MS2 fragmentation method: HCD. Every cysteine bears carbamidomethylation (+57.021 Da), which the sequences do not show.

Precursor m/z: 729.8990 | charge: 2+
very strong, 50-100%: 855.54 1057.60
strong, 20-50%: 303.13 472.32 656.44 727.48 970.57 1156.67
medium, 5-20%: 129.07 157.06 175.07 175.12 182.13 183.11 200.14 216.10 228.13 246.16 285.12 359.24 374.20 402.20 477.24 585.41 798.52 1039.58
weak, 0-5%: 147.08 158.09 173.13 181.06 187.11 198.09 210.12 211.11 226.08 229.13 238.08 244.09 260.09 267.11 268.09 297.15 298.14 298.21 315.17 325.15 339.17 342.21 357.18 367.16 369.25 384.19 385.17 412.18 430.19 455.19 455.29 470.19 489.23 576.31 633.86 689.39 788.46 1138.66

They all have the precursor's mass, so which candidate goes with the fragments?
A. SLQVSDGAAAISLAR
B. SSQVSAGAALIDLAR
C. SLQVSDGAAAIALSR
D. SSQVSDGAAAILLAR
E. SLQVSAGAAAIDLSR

SSQVSDGAAAILLAR (D).

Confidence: high, 99%
Marked peaks: 175.12 [y1], 246.16 [y2], 359.24 [y3], 472.32 [y4], 585.41 [y5], 656.44 [y6], 727.48 [y7], 798.52 [y8], 855.54 [y9], 970.57 [y10], 1057.60 [y11], 1156.67 [y12], 175.07 [b2], 303.13 [b3], 402.20 [b4], 489.23 [b5], 158.09 [y1-17], 342.21 [y3-17], 455.29 [y4-17], 1039.58 [y11-18], 1138.66 [y12-18], 633.86 [y13-18^2+], 157.06 [b2-18], 285.12 [b3-18], 384.19 [b4-18], 385.17 [b4-17], 147.08 [a2], 374.20 [a4], 129.07 [int. GA], 187.11 [int. VS], 198.09 [int. SQ-18], 200.14 [int. QV-28], 216.10 [int. SQ], 228.13 [int. QV], 244.09 [int. DGA], 260.09 [int. SDG], 297.15 [int. SQV-18], 298.21 [int. AIL], 315.17 [int. SQV], 430.19 [int. QVSD]